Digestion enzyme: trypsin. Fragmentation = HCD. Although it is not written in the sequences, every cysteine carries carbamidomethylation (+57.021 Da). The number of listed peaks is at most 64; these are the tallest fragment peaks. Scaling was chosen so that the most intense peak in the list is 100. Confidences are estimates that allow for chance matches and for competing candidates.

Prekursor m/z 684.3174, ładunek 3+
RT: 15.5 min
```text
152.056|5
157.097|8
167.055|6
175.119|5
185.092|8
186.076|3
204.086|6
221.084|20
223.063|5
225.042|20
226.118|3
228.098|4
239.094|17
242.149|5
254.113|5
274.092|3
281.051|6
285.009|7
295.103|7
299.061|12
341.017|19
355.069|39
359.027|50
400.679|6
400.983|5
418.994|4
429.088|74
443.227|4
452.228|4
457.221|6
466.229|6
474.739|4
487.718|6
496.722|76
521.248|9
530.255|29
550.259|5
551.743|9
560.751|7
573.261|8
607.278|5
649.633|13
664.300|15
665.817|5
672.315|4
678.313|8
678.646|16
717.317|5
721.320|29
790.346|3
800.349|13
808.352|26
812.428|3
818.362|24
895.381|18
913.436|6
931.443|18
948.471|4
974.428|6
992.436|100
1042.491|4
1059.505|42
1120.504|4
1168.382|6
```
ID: KDGSGGASGTLQPSSGGGSSNSR, 99%
PTMs: none
Formula: C78H131N29O36
Mass error: -0.4 ppm
Bonds covered: 12 of 22
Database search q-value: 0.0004
Neutral mass: 2049.930 Da
Fragment matches: y1 (175.12); y5 (550.26); y6 (607.28); y7 (664.30); y8 (721.32); y9 (808.35); y10 (895.38); y11 (992.44); y11²⁺ (496.72); y12 (1120.50); y12²⁺ (560.75); b7 (573.26); b9 (717.32); b10 (818.36); b11 (931.44); b11²⁺ (466.23); b12 (1059.51); b12²⁺ (530.26); b15²⁺ (665.82); y9-H2O (790.35); y11-H2O (974.43); y11-H2O²⁺ (487.72); y12-H2O²⁺ (551.74); b2-H2O (226.12); b10-H2O (800.35); b10-H2O²⁺ (400.68); b11-H2O (913.44); b11-H2O²⁺ (457.22); b12-H2O²⁺ (521.25); p-H2O³⁺ (678.31); p-NH3³⁺ (678.65); int PS-CO (157.10); int PS (185.09); int LQ (242.15)